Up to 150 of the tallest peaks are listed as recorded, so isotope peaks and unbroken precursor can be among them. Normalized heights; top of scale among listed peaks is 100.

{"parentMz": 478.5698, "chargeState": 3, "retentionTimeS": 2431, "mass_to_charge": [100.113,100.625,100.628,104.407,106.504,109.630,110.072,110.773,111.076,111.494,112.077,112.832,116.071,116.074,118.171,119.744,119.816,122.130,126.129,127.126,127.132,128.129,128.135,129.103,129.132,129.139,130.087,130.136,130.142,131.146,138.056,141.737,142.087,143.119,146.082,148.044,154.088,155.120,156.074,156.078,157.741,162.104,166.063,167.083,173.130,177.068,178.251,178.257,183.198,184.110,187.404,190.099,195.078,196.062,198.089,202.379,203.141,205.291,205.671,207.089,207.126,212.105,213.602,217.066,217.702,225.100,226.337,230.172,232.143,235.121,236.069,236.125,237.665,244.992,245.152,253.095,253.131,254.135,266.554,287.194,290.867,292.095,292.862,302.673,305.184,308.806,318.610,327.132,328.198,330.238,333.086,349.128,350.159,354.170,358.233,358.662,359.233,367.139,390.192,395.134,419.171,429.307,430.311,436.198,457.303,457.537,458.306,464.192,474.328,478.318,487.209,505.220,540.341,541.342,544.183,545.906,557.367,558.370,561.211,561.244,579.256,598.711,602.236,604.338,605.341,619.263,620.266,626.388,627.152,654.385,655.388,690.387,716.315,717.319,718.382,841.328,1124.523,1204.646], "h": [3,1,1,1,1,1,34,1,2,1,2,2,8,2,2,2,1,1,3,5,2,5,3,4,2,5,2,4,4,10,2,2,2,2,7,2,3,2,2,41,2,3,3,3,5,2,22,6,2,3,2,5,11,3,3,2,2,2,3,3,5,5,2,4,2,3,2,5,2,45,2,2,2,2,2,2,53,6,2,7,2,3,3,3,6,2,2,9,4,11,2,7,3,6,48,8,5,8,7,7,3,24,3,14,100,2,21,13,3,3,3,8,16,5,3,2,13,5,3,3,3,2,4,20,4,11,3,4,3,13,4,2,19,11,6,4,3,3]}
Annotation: 156.078 is y1 +H, 253.131 is y2 +P, 390.192 is y3 +H, 505.220 is y4 +D, 619.263 is y5 +N, 716.315 is y6 +P, 358.662 is y6 2+, 287.194 is b1 +[TMT6plex]-G, 358.233 is b2 +A, 457.303 is b3 +V, 604.338 is b4 +M[Oxidation], 718.382 is b5 +N, 235.121 is y2-H2O, 487.209 is y4-H2O, 602.236 is y5-NH3, 540.341 is b4-CH4SO, 654.385 is b5-CH4SO, 330.238 is a2, 429.307 is a3, 690.387 is a5, 184.110 is internal NP-CO, 212.105 is internal NP, 225.100 is internal DH-CO, 253.095 is internal DH, 327.132 is internal PND, 367.139 is internal NDH, 464.192 is internal PNDH, 561.244 is internal PNDHP, 110.072 is Imm-H, 230.172 is cleaved tag, 126.129 is reporter ion, 127.126 is reporter ion, 127.132 is reporter ion, 128.129 is reporter ion, 128.135 is reporter ion, 129.132 is reporter ion, 129.139 is reporter ion, 130.136 is reporter ion, 130.142 is reporter ion, 131.146 is reporter ion, 111.076 is Imm-H 13C, 236.125 is y2-H2O 13C, 254.135 is y2 13C, 359.233 is b2 13C, 430.311 is a3 13C, 458.306 is b3 13C, 541.342 is b4-CH4SO 13C, 605.341 is b4 13C, 620.266 is y5 13C, 655.388 is b5-CH4SO 13C, 717.319 is y6 13C
Leading candidate: [TMT6plex]-GAVM[Oxidation]NPNDHPH (99%)
Formula: C57[13C]4H93N18[15N]O19S; Matched intensity: 68%; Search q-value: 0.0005; Protein match: Large ribosomal subunit protein uL2 (rplB, B8G1W9); Termini: one end was not made by the enzyme; Residues the ladder does not order: none

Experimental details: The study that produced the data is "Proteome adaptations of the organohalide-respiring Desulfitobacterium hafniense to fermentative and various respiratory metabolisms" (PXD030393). The sample was taken from Desulfitobacterium hafniense DCB-2. Recorded for this sample: strain: DCB-2; material: cells; extract: OFF-Gel peptide fraction; fraction: 08. Proteolysis was carried out with trypsin. Instrument: Orbitrap Fusion Lumos, HCD.